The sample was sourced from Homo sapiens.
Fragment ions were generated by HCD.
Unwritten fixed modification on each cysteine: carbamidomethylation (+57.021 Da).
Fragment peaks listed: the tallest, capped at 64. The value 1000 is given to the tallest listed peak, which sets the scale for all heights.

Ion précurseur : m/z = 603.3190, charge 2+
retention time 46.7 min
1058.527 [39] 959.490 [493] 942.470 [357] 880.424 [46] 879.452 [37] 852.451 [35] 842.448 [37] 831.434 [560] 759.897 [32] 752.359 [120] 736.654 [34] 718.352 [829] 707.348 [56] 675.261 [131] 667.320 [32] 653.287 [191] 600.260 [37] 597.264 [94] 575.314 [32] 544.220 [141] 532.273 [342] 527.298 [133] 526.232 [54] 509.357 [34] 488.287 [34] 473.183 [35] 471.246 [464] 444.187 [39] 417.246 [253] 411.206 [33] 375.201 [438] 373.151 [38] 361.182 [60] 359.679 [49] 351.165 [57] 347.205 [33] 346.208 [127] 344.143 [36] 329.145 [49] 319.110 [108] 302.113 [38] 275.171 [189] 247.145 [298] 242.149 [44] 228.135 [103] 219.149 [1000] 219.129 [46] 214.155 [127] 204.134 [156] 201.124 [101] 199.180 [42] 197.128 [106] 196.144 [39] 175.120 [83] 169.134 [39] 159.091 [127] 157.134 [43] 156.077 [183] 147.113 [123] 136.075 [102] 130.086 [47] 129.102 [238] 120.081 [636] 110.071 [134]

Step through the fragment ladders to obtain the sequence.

Precursor m/z 603.3190, charge 2+, neutral mass 1204.623 Da.

Reading from the C-terminal end, the y series starts at water plus a proton (19.018):
y1 147.113: +128.095 = K
y2 204.134: +57.021 = G
y3 275.171: +71.037 = A
y4 346.208: +71.037 = A
y5 417.246: +71.038 = A
y6 532.273: +115.027 = D
y7 718.352: +186.079 = W
y8 831.434: +113.082 = L/I
y9 959.490: +128.056 = Q
From: last y ion; to: whole peptide (MH+); difference: 246.14 = a gap, perhaps F + V

Take a proton (1.007) as the start and read the b series from the N-terminus:
b2 247.145: +246.138 = a gap, perhaps F + V
b3 375.201: +128.056 = Q
b4 488.287: +113.086 = L/I

These steps get as far as <246.138>QLWDAAAGK, leaving the gaps open. Mass does not tell L from I, so L stands for either.

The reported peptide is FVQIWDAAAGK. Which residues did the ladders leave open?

The gap of 246.138 is FV, calculated 246.137.
The peptide's calculated mass is 1204.624 Da.

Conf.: 99%
Labelled peaks: 147.113 = y1, 204.134 = y2, 275.171 = y3, 346.208 = y4, 417.246 = y5, 532.273 = y6, 718.352 = y7, 359.679 = y7++, 831.434 = y8, 959.490 = y9, 247.145 = b2, 375.201 = b3, 488.287 = b4, 129.102 = y1-H2O, 130.086 = y1-NH3, 351.165 = y7-NH3++, 942.470 = y9-NH3, 471.246 = y9-H2O++, 219.149 = a2, 347.205 = a3, 214.155 = int QI-CO, 228.135 = int VQ, 242.149 = int QI, 302.113 = int WD, 329.145 = int DAAA, 373.151 = int WDA, 444.187 = int WDAA, 527.298 = int VQIW, 120.081 = Imm-F, 159.091 = Imm-W